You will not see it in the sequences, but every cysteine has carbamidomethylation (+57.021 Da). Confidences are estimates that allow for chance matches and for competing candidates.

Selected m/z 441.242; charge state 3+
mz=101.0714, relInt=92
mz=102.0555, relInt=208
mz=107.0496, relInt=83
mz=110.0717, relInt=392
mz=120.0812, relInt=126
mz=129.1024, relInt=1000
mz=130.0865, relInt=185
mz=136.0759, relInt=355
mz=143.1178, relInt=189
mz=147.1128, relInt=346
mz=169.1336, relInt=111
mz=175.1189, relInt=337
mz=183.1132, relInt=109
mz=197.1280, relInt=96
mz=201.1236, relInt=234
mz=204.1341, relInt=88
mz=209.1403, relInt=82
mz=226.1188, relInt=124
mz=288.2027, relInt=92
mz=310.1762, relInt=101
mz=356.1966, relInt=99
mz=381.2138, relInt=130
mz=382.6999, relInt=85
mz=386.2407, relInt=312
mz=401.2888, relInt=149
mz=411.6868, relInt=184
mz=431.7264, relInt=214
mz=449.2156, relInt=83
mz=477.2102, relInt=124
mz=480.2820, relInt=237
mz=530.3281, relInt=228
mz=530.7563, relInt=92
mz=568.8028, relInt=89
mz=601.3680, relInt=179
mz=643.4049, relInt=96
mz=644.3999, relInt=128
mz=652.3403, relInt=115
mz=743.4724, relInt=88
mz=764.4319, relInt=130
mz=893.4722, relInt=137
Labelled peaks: 175.1189 (y(1)) | 288.2027 (y(2)) | 401.2888 (y(3)) | 530.3281 (y(4)) | 601.3680 (y(5)) | 764.4319 (y(6)) | 893.4722 (y(7)) | 568.8028 (y(9)²⁺) | 102.0555 (immonium E) | 136.0759 (immonium Y)
Ranked matches: {"GKDKEYAEIIR": "99%"}
Modifications: none | Chemical formula: C58H96N16O19 | Calculated mass: 1320.7038 Da | Intensity explained: 26% | Source protein: Ubiquitin-conjugating enzyme E2 R2 (UBE2R2, Q712K3) | Position in protein: 156-166 | Residues the ladder does not order: G1-K2, D3-K4

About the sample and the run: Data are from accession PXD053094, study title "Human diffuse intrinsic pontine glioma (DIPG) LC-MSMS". Sample: Homo sapiens. Experimental condition: material: anti-Flag immunoprecipitate from whole-cell lysate; extract: Flag affinity pull-down, SDS-PAGE gel bands. The peptides come from proteins digested with trypsin. Instrument = Q Exactive HF; fragmentation = HCD.